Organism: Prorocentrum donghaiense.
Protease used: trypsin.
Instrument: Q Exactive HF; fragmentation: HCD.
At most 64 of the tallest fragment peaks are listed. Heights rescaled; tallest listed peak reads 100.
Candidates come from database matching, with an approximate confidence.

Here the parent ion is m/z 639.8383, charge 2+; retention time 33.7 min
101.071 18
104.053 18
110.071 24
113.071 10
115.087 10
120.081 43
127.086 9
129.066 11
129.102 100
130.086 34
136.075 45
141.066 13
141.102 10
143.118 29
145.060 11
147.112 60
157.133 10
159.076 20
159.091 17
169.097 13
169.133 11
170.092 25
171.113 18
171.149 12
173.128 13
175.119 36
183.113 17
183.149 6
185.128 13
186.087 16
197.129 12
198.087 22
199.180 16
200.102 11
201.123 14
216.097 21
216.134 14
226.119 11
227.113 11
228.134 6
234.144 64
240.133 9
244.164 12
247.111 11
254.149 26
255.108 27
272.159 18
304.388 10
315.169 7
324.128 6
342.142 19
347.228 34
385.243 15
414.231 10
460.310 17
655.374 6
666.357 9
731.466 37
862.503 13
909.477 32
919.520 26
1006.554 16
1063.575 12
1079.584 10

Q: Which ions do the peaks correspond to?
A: 147.112 y1 +K, 234.144 y2 +S, 347.228 y3 +I, 460.310 y4 +L, 731.466 y7 +GTL, 1006.554 y10 +AGM[Oxidation], 1063.575 y11 +G, 216.097 b3 +GGT, 129.102 y1-18, 130.086 y1-17, 216.134 y2-18, 198.087 b3-18, 255.108 b4-18, 186.087 int GAG, 254.149 int GTL-18, 272.159 int GTL, 385.243 int GTLL, 104.053 immonium M

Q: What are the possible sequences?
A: GGTGAGM[Oxidation]GTLLISK
Confidence in the match: firm

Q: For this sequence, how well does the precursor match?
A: The calculated m/z comes out at 639.8397, for an error of -2.3 ppm.